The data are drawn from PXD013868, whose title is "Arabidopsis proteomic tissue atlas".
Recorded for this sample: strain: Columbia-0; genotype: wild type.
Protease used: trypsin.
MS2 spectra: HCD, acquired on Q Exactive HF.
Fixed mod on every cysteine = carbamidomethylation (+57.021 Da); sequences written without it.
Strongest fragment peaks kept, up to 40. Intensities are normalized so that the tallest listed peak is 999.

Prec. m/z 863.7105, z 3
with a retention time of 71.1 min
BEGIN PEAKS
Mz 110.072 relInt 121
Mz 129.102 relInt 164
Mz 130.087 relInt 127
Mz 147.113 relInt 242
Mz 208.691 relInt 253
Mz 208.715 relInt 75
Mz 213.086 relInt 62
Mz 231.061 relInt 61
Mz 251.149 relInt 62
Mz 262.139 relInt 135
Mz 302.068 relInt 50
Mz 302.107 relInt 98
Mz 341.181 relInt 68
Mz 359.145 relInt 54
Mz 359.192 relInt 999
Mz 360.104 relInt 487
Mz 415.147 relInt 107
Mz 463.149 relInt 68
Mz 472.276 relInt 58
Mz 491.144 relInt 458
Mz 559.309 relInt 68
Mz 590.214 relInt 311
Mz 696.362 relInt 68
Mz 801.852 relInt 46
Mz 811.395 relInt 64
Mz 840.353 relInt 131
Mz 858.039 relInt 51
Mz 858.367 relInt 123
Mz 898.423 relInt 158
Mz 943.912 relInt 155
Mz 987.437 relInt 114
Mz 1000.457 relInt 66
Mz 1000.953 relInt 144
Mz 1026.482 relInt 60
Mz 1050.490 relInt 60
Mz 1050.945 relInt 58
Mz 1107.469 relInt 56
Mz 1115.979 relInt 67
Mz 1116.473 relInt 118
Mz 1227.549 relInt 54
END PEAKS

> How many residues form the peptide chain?
It has 23 residues.

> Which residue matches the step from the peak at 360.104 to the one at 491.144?
Between the peaks lies a gap of 131.040, matching methionine (M), for which the residue mass is 131.040.

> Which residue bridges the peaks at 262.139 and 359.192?
A residue mass of 97.053, that of proline (P), matches the observed gap of 97.053.

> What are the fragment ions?
147.113 y1 +K, 262.139 y2 +D, 359.192 y3 +P, 472.276 y4 +L, 559.309 y5 +S, 696.362 y6 +H, 811.395 y7 +D, 898.423 y8 +S, 1026.482 y9 +Q, 1227.549 y11 +SN, 801.852 y15++, 943.912 y17++ +HF, 1000.457 y18++ +L, 360.104 b3 +[Acetyl]-SDD, 491.144 b4 +M, 590.214 b5 +V, 840.353 b7 +LH, 987.437 b8 +F, 1115.979 b20++, 129.102 y1-H2O, 130.087 y1-NH3, 341.181 y3-H2O, 1107.469 b20-NH3++, 463.149 a4, 858.039 prec-NH3+++, 213.086 internal PD, 231.061 internal DD, 251.149 internal LH, 110.072 immonium H, 858.367 prec-NH3+++ isotope, 1000.953 y18++ isotope, 1116.473 b20++ isotope

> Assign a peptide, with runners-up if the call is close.
[Acetyl]-SDDMVLHFSSNSSNQSDHSLPDK
Chance of being right: 99%

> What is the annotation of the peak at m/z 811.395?
m/z 811.395 corresponds to y7, i.e. the last 7 residues (DHSLPDK), charge 1+.

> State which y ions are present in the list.
y1, y2, y3, y4, y5, y6, y7, y8, y9, y11, y15, y17 and y18.